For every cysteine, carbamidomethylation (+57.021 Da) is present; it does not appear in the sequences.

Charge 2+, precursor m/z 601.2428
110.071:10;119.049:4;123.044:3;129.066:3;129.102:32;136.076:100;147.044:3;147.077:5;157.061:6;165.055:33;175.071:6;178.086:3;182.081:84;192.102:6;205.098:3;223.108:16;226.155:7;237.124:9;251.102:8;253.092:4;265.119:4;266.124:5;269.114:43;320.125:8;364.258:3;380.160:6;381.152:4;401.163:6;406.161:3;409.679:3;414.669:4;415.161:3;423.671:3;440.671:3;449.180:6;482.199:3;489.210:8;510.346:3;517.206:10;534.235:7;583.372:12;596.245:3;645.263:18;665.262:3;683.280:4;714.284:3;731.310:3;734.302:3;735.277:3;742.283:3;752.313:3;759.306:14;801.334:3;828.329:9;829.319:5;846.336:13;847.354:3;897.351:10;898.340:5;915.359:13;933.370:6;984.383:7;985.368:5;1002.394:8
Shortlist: {"YTDHQNSSSY": "99%"}
Modifications: none | Chemical formula: C50H68N14O21 | Monoisotopic mass: 1200.4683 Da | Error: +2.2 ppm | Intensity explained: 66% | Protein match: Transcription factor SOX-9 (SOX9, P48436) | Protein's organism: Homo sapiens
Identified fragments: imm. H at 110.071, imm. Y at 136.076, int. SS-CO at 147.077, int. SS-H2O at 157.061, int. SS at 175.071, y1 at 182.081, a2 at 237.124, y2-H2O at 251.102, int. DH at 253.092, b2 at 265.119, int. HQ at 266.124, y2 at 269.114, b6²⁺ at 380.160, int. DHQ at 381.152, b7-H2O²⁺ at 414.669, b7-NH3²⁺ at 415.161, b7²⁺ at 423.671, int. TDHQ at 482.199, a4 at 489.210, b4 at 517.206, b5 at 645.263, a6 at 731.310, b6-NH3 at 742.283, b6 at 759.306, b7-H2O at 828.329, b7-NH3 at 829.319, b7 at 846.336, b8-H2O at 915.359, b8 at 933.370, b9-H2O at 1002.394

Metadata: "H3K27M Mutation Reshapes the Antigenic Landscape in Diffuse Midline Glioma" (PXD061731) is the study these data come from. The analysed material came from Homo sapiens. Experimental condition: strain: BT245; material: cells; genotype: H3K27M mutant (parental); health: diffuse midline glioma, H3K27-altered; treatment: untreated; medium: tumour stem medium; extract: HLA class I immunoprecipitation (W6/32). The experiment did not involve protease digestion of the sample. For these measurements the instrument was Orbitrap Exploris 480 and fragmentation was done by HCD.